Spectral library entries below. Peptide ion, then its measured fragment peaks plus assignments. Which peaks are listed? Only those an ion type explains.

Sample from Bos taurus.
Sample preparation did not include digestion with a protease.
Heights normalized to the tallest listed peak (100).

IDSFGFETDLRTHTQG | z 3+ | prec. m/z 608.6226
110.071	41	imm H
120.081	80	imm F
177.102	10	internal-FG-CO
189.087	7	internal-TD-CO
199.071	6	internal-TD-H2O
201.123	19	a2
205.097	17	internal-FG
217.081	6	internal-TD
229.118	27	b2
292.128	12	internal-SFG
305.144	6	y3
316.149	8	b3
699.354	6	y6
812.436	23	y7
927.464	12	y8
1028.511	31	y9
1157.552	34	y10
1286.610	13	y11-H2O
1304.617	21	y11
1343.632	25	y12-H2O
1361.636	100	y12
1508.704	35	y13
1577.729	22	y14-H2O
1595.741	94	y14
1692.760	41	y15-H2O
1710.767	81	y15
Certainty: 99%

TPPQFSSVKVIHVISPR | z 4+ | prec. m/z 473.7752
120.080	15	imm F
171.113	15	a2
199.107	6	b2
226.118	6	internal-PQ
359.202	6	y3
571.355	5	y5
708.413	5	y6
1321.782	7	y12
1468.862	34	y13
1579.898	9	y14-NH3
1596.917	6	y14
1693.968	100	y15
1791.019	52	y16
Certainty: 99%